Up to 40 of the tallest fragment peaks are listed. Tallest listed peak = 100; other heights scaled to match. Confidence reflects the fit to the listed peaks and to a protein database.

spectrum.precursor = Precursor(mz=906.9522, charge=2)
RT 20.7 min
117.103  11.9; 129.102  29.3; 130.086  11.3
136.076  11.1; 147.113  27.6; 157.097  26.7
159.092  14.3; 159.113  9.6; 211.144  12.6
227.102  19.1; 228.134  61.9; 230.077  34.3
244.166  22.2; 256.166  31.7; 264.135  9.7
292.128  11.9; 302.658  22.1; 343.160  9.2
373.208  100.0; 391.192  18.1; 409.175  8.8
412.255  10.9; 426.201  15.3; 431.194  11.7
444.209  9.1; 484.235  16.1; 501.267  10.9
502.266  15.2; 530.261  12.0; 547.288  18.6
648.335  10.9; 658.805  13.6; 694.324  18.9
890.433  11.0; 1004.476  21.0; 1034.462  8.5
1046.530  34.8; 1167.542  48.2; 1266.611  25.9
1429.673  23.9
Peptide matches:
1) GVVQYVYNNQFQPEK: 99%
Modifications: none
Molecular formula: C83H121N21O25
Mass error: +3.1 ppm
Explained intensity: 66%
Bond coverage: 11 of 14
Stretches of unproven order: G1-V2, N9-Q10, P13-E14
Peak annotations: y_3 (373.208), int VQ (228.134), y_9 (1167.542), b_3 (256.166), a_2 (129.102), y_1 (147.113), b_2 (157.097), y_10 (1266.611), y_11 (1429.673), y_8 (1004.476), int PE (227.102), b_5 (547.288), y_4-NH3 (484.235), int YVY (426.201), b_5-NH3 (530.261), int QY (292.128), y_1-NH3 (130.086), immonium Y (136.076), y_7 (890.433), y_4 (501.267), y_5 (648.335), int QY-CO (264.135)

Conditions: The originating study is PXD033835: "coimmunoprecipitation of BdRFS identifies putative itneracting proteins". The sample was obtained from Brachypodium distachyon. Co-IP eluates run briefly on 12.5% SDS-PAGE, excised as single band, reduced, alkylated, in-gel trypsin digested; nanoLC on C18 PepMap 25 cm, 30 min gradient; Q Exactive HF-X top-15 DDA with HCD. Sample details: material: leaf; health: healthy; extract: co-immunoprecipitation eluate, in-gel trypsin digest. The proteins had been digested by trypsin. MS2 fragmentation method: HCD.